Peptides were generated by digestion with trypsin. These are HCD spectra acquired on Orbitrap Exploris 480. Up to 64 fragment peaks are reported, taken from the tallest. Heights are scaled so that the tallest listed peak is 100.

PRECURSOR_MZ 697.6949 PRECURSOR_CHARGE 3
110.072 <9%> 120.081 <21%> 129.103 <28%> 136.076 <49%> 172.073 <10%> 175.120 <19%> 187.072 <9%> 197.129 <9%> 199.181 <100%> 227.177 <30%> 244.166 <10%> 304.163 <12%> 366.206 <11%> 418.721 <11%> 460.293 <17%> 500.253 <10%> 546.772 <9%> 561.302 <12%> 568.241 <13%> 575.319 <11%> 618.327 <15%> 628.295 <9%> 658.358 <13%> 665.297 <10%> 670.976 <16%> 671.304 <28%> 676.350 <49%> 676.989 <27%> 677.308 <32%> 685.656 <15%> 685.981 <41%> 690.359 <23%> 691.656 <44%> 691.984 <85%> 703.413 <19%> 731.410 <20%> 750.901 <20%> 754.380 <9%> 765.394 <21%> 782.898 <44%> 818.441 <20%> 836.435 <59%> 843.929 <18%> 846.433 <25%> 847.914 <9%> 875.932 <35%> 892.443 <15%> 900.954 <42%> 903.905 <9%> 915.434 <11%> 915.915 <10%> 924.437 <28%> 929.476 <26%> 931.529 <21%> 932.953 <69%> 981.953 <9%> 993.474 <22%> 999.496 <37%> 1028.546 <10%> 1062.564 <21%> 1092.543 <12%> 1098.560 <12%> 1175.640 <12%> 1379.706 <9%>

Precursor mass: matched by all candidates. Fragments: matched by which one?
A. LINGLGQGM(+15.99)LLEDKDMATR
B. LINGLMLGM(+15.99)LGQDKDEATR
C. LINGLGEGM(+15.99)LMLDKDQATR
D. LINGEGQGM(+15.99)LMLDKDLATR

D, sequence LINGEGQGM(+15.99)LMLDKDLATR.

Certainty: very strong, 98%
Annotation:
175.120: y1
460.293: y4
575.319: y5
703.413: y6
818.441: y7
931.529: y8
1062.564: y9
1175.640: y10
1379.706: y12
690.359: y12(2+)
754.380: y13(2+)
782.898: y14(2+)
875.932: y16(2+)
932.953: y17(2+)
227.177: b2
658.358: y12-64(2+)
750.901: y14-64(2+)
843.929: y16-64(2+)
900.954: y17-64(2+)
924.437: y17-17(2+)
199.181: a2